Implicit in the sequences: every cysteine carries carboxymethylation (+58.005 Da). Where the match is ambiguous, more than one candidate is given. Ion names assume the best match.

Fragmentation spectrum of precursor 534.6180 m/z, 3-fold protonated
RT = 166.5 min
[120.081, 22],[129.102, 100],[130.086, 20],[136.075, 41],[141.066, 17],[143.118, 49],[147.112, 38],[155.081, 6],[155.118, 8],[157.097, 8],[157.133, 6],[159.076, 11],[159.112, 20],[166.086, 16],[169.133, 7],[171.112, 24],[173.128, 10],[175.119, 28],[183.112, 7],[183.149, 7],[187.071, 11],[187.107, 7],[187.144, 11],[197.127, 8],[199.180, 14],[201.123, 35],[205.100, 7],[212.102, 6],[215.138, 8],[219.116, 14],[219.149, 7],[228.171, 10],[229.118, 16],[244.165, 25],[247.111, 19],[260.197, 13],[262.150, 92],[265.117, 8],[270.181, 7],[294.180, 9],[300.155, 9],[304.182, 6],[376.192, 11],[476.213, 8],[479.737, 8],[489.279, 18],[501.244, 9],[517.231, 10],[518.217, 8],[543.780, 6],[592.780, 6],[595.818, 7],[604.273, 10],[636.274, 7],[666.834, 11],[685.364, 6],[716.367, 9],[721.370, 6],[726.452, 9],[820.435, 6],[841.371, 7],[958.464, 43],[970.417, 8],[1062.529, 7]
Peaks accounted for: y1 147.11, y2 244.17, y4 476.21, y5 604.27, y9 958.46, y9(2+) 479.74, y10(2+) 543.78, y12(2+) 666.83, y13(2+) 716.37, b2 171.11, b3 270.18, y1-H2O 129.10, y1-NH3 130.09, a2 143.12
Best hit: GLVM(ox)VKPGSIQACPK
Estimated probability: 99%
Molecular formula: C69H120N18O21S2 | Calculated mass: 1600.8317 Da | Share of listed intensity explained: 36% | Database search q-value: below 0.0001 | Source protein: Elongation factor Tu (TUFM, F7IMS0) | Residues: 340-354 | Measured neutral mass: 1600.832 Da | Order not shown by the fragments: G1-L2, M4-V5, P7-I10, A12-C13

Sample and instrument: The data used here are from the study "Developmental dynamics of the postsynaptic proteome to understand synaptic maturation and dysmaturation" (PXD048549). Species in the dataset: Callithrix jacchus and Mus musculus. Experimental condition: health: normal; time: adult; extract: postsynaptic density fraction. Digestion of the proteins employed trypsin. MS/MS on Q Exactive HF-X, fragmentation by HCD.